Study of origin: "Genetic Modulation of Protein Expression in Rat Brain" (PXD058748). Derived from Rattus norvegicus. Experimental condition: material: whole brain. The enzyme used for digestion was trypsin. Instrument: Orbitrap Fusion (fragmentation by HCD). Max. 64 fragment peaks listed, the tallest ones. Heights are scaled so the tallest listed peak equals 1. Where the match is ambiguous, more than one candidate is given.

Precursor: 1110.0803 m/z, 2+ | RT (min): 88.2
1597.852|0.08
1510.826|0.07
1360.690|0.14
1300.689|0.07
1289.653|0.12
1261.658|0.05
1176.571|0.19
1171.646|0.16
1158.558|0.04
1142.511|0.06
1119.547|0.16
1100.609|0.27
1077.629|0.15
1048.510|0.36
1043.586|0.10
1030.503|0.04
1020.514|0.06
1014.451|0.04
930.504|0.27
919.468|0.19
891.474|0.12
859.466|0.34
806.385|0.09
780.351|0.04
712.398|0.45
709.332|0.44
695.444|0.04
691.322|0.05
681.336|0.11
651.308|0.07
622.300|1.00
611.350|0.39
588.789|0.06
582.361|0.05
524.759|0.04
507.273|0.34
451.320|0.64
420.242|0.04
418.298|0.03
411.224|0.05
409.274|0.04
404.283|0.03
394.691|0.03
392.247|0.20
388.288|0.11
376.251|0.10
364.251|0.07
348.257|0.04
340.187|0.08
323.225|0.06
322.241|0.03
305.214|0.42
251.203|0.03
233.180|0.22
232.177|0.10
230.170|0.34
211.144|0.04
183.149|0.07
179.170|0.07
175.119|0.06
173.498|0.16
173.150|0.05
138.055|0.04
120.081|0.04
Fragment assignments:
Imm-F	120.081
PL-CO internal	183.149
PL internal	211.144
whole tag	305.214
PLE internal	340.187
a_1	364.251
b_1	392.247
PLEA internal	411.224
y_1	451.320
b_2	507.273
y_2	611.350
b_3	622.300
a_4	681.336
b_4-H2O	691.322
b_4	709.332
y_3	712.398
b_5	806.385
y_4	859.466
a_6	891.474
b_6	919.468
y_5	930.504
a_7	1020.514
b_7-H2O	1030.503
y_6	1043.586
b_7	1048.510
y_7	1100.609
b_8	1119.547
b_9-H2O	1158.558
y_8	1171.646
b_9	1176.571
a_10	1261.658
b_10	1289.653
y_9	1300.689
b_11	1360.690
y_11	1510.826
y_12	1597.852
Matches:
  [TMTpro]-SDDSPLEAGLAFTC[Carbamidomethyl]K[TMTpro] (99%)
PTMs: a TMTpro tag on the N-terminus, carbamidomethylation on C14 and a TMTpro tag on K15 | Elemental formula: C84[13C]14H157N19[15N]4O32S | Share of listed intensity explained: 77% | Backbone bonds with an ion: 14 of 14 | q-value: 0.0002